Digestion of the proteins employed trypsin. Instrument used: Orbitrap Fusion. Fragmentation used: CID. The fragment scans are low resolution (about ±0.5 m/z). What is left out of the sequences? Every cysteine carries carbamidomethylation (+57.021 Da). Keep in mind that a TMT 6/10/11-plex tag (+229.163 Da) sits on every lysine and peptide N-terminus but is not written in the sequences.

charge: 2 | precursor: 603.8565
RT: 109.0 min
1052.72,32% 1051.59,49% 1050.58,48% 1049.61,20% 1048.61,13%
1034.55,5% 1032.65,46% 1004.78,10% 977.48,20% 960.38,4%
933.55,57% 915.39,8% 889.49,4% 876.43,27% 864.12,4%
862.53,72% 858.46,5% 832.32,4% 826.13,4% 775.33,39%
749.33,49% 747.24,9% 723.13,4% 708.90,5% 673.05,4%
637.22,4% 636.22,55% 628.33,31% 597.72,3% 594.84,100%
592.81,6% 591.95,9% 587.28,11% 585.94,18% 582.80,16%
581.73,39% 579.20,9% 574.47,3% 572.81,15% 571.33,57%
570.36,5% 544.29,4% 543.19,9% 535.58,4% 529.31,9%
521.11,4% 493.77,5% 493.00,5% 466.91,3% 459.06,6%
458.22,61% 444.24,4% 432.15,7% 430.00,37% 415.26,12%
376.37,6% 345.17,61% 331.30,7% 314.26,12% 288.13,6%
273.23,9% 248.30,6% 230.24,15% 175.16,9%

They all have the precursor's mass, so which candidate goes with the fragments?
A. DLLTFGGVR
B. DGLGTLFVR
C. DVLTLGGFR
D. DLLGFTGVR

Choice D (DLLGFTGVR). The b and y ion matches total 13 for A, 8 for B, 6 for C and 15 for D.

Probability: 99%
Peak assignments: y(1)+ 175.16, y(3)+ 331.30, b(1)+ 345.17, y(4)-NH3+ 415.26, y(4)+ 432.15, b(2)+ 458.22, b(2)+ M+1 459.06, a(3)+ 543.19, b(3)+ 571.33, y(5)+ 579.20, precursor-H2O++ 594.84, b(4)+ 628.33, y(6)+ 636.22, y(6)+ M+1 637.22, y(7)+ 749.33, b(5)+ 775.33, b(6)-H2O+ 858.46, y(8)+ 862.53, b(6)+ 876.43, b(7)-H2O+ 915.39, b(7)+ 933.55, b(8)+ 1032.65